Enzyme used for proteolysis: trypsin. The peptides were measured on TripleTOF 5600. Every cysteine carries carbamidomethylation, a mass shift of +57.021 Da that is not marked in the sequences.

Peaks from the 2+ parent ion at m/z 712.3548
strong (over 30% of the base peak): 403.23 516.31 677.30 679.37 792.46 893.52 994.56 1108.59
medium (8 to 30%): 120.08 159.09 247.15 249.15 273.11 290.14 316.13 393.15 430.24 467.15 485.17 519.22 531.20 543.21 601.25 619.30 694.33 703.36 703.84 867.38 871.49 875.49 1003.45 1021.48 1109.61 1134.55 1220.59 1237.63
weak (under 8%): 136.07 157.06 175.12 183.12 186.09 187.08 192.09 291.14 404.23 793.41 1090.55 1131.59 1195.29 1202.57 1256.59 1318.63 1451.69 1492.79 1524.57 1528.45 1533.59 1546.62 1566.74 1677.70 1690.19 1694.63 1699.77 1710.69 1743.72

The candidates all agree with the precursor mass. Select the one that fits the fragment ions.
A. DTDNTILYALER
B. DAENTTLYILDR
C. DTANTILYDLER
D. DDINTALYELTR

B, that is, DAENTTLYILDR.

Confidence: secure, 99%
Fragment ions: 679.37 = y5, 893.52 = y7, 792.46 = y6, 1108.59 = y9, 516.31 = y4, 994.56 = y8, 403.23 = y3, 290.14 = y2, 703.84 = precursor-NH3^2, 703.36 = precursor-H2O^2, 1237.63 = y10, 531.20 = b5, 875.49 = y7-H2O, 1021.48 = b9, 1134.55 = b10, 136.07 = Imm-Y, 175.12 = y1